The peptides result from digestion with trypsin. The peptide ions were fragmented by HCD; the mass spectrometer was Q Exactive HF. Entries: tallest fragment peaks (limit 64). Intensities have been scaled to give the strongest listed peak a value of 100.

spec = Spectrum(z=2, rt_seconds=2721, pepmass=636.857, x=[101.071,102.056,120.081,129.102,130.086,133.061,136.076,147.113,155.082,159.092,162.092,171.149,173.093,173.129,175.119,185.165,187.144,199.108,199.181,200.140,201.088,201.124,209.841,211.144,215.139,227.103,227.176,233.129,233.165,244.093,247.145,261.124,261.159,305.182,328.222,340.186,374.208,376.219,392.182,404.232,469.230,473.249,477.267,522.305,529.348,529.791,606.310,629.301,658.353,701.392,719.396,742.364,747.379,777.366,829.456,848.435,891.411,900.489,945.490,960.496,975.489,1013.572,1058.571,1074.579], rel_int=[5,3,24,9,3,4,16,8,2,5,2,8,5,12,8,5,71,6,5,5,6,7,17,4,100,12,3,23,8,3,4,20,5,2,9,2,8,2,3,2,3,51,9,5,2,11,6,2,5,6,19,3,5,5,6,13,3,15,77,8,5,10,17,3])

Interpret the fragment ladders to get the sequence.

The precursor appears at m/z 636.857 with charge 2+; its neutral mass is 1271.699 Da.

For the y series, read from the C-terminus and start from water plus a proton (19.018):
y1 147.113: +128.095 = K
y3 305.182: +158.069 = a gap that fits A + S, or G + T (order open)
y4 376.219: +71.037 = A
y5 477.267: +101.048 = T
y6 606.310: +129.043 = E
y7 719.396: +113.086 = L/I
y8 848.435: +129.039 = E
y9 945.490: +97.055 = P
y10 1058.571: +113.081 = L/I
Remainder from the last y ion to MH+: 214.14 = a gap that fits L/I + T (order open)

The b series goes from the N-terminus, and its starting value is a proton (1.007):
b2 215.139: +214.132 = a gap that fits L/I + T (order open)
b3 328.222: +113.083 = L/I

These steps get as far as (214.132 Da)LPELETA(158.069 Da)K, leaving the gaps open. L is written for L/I.

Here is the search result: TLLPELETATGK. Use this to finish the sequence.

214.132: TL, 214.132 by calculation
158.069: TG, 158.069 by calculation
Calculated mass 1271.697 Da; observed 1271.699 Da.

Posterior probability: 99%
Fragment assignments: [(215.139, "b2"), (945.490, "y9"), (187.144, "a2"), (473.249, "y9^2"), (719.396, "y7"), (1058.571, "y10"), (848.435, "y8"), (227.103, "PE internal"), (529.791, "y10^2"), (477.267, "y5"), (328.222, "b3"), (129.102, "y1-H2O"), (147.113, "y1"), (199.108, "PE-CO internal"), (606.310, "y6"), (173.093, "TA internal"), (199.181, "LL-CO internal"), (211.144, "LP internal"), (130.086, "y1-NH3"), (227.176, "LL internal"), (469.230, "PELE internal"), (102.056, "immonium E"), (340.186, "LPE internal"), (376.219, "y4"), (155.082, "TA-H2O internal"), (305.182, "y3")]